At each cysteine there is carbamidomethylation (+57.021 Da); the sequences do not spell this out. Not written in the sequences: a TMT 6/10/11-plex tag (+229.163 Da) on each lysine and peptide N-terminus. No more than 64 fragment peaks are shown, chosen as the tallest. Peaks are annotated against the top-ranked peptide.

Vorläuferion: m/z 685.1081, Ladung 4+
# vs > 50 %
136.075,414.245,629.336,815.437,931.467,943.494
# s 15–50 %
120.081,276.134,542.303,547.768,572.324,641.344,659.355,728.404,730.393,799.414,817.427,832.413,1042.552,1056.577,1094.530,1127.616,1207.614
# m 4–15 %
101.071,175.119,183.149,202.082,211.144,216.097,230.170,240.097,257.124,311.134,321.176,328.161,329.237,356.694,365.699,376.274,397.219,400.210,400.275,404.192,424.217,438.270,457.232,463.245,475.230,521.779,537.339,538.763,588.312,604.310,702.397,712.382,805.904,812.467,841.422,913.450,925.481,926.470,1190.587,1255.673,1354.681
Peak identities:
mz,ion
175.119,y1+ +R
414.245,y4+ +PAA
542.303,y5+ +Q
629.336,y6+ +S
728.404,y7+ +V
815.437,y8+ +S
943.494,y9+ +Q
1056.577,y10+ +L
1127.616,y11+ +A
1255.673,y12+ +Q
329.237,b1+ +V
400.275,b2+ +A
572.324,b4+ +GD
659.355,b5+ +S
730.393,b6+ +A
817.427,b7+ +S
931.467,b8+ +N
1094.530,b9+ +Y
1207.614,b10+ +L
1354.681,b11+ +F
397.219,y4-NH3+
925.481,y9-H2O+
926.470,y9-NH3+
463.245,y9-H2O++
641.344,b5-H2O+
712.382,b6-H2O+
799.414,b7-H2O+
913.450,b8-H2O+
1190.587,b10-NH3+
702.397,a6+
202.082,int. SN
216.097,int. QS
257.124,int. QQ
276.134,int. FQ
328.161,int. QQA
404.192,int. FQQ
475.230,int. FQQA
101.071,Q immonium
120.081,F immonium
136.075,Y immonium
230.170,cleaved tag
Proposed peptides:
  VAGDSASNYLFQQALQSVSQPAAR, probability 99%
Mods: only the fixed ones
Elemental formula: C116[13C]4H190N33[15N]O39
Theoretical neutral mass: 2736.4034 Da
Precursor error: -0.0 ppm
Explained intensity: 79%
Bonds covered: 20 of 23
Protein match: fumarate reductase (NADH) (CTHT_0054940, G0SBV6)
Location: 455-478
Order not shown by the fragments: G3-D4, P21-A23

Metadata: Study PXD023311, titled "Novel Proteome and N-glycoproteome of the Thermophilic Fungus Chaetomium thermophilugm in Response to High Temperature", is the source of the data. This sample is of Thermochaetoides thermophila origin. Conditions of this sample: strain: CGMCC 3.17990; material: mycelium; medium: CCM medium; time: 3 days growth; temperature: 30, 50 and 55 °C mixed in one TMT set; fraction: 5. Protein cleavage by trypsin. Acquired on Q Exactive Plus with HCD.